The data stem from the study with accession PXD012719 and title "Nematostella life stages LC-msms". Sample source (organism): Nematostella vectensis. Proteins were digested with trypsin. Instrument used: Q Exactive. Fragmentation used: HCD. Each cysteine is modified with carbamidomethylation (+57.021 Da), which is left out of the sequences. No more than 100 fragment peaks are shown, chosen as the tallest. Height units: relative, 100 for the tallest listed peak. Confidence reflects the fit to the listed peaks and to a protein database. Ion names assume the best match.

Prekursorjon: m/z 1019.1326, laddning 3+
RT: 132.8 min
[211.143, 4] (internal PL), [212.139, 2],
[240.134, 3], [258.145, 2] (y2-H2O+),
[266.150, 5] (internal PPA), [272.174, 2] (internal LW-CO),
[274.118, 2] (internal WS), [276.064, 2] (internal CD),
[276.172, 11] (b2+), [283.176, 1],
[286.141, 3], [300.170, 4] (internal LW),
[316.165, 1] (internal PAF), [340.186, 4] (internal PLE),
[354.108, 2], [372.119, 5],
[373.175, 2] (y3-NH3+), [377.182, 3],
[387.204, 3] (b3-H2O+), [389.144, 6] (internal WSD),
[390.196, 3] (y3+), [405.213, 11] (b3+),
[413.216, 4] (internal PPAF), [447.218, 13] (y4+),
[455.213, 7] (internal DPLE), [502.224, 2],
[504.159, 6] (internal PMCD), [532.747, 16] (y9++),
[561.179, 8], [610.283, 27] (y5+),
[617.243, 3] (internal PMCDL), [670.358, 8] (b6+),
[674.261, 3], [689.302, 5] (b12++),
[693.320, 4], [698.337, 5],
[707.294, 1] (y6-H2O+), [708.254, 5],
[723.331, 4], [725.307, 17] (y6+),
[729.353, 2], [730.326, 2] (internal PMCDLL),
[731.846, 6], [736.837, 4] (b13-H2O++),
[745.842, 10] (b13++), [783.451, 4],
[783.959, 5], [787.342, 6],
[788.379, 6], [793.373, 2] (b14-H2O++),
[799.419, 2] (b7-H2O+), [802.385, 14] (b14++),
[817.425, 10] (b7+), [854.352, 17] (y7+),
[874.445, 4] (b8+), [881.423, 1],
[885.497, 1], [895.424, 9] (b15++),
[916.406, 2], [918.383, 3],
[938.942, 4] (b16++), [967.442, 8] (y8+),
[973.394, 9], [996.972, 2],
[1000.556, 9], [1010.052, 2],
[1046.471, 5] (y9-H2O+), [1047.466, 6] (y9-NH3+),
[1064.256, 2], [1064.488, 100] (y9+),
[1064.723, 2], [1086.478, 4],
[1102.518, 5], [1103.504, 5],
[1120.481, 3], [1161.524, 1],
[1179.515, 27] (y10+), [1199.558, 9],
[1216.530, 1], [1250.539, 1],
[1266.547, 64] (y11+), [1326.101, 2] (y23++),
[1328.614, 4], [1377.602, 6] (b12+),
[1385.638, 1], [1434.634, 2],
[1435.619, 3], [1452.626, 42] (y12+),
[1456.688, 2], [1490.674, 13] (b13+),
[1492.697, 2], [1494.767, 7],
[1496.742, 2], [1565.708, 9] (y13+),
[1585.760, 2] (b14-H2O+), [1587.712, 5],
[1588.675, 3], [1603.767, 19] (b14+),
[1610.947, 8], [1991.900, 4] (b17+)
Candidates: {"FKEPPAFGPMCDLLWSDPLEDYGNEK": "99%"}
Modifications: only the fixed ones
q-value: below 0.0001
Order not fixed by the main ion series: F1-K2, P4-A6, P9-D12, N24-K26